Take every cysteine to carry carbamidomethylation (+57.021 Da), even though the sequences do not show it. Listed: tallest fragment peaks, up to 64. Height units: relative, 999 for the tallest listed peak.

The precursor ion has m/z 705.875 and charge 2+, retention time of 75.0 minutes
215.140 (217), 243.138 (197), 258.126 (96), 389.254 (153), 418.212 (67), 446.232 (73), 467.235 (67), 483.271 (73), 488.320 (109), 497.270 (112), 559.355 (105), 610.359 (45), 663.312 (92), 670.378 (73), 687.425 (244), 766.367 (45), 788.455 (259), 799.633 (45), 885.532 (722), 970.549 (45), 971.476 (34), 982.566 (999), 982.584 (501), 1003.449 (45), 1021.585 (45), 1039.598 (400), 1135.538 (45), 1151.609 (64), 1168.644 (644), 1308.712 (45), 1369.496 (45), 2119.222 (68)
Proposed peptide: LEEGPPTQAVLTR
Conf.: good
Other candidates: none found
Formula: C61H103N17O21; Cleavages seen: 9 of 12; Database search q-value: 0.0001; Order not fixed by the main ion series: L1-E2, L11-R13
Annotated peaks: 215.140 is a2; 243.138 is b2; 389.254 is y3; 483.271 is y9-NH3^2; 488.320 is y4; 559.355 is y5; 610.359 is internal-PTQAVL; 670.378 is y6-NH3; 687.425 is y6; 788.455 is y7; 885.532 is y8; 982.566 is y9; 1021.585 is y10-H2O; 1039.598 is y10; 1151.609 is y11-NH3; 1168.644 is y11

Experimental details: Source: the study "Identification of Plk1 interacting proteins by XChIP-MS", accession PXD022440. The sample analysed here came from Xenopus laevis. Sample conditions: material: chromatin immunoprecipitate from sperm nuclei replicated in egg extract; extract: formaldehyde cross-linked chromatin immunoprecipitation, in-gel tryptic digest. The sample was digested using trypsin. Instrument for these spectra: TripleTOF 4600.